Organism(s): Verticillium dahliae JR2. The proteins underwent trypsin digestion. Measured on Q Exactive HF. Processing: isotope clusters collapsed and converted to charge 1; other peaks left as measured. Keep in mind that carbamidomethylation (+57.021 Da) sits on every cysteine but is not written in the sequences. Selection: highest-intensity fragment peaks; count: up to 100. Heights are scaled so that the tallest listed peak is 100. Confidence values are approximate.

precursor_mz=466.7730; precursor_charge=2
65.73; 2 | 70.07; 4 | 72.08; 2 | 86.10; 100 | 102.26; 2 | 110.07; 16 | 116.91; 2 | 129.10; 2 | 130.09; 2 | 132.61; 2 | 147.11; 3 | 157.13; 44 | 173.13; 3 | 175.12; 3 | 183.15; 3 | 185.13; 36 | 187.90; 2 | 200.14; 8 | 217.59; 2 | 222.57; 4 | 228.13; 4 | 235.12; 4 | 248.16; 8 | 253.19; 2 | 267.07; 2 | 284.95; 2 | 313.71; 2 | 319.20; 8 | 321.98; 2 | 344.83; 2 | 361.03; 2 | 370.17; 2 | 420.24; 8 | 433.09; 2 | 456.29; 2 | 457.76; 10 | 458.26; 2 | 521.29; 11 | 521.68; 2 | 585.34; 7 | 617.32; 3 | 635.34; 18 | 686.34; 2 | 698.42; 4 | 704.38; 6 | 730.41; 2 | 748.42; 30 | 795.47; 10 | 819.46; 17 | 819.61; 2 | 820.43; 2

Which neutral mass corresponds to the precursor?
Neutral mass: 931.531 Da; formula: (m/z − 1.00728) × 2.

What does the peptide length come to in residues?
Its length is 9 residues.

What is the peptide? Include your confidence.
LALNTTATK (very high)

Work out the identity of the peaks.
* 86.10 = immonium L/I
* 157.13 = a2
* 185.13 = b2
* 748.42 = y7
* 635.34 = y6
* 819.46 = y8
* 521.29 = y5
* 457.76 = p-H2O 2+
* 200.14 = internal-LN-CO
* 319.20 = y3
* 248.16 = y2
* 420.24 = y4
* 228.13 = internal-LN
* 147.11 = y1
* 617.32 = y6-H2O
* 130.09 = y1-NH3
* 730.41 = y7-H2O
* 129.10 = y1-H2O
* 458.26 = p-NH3 2+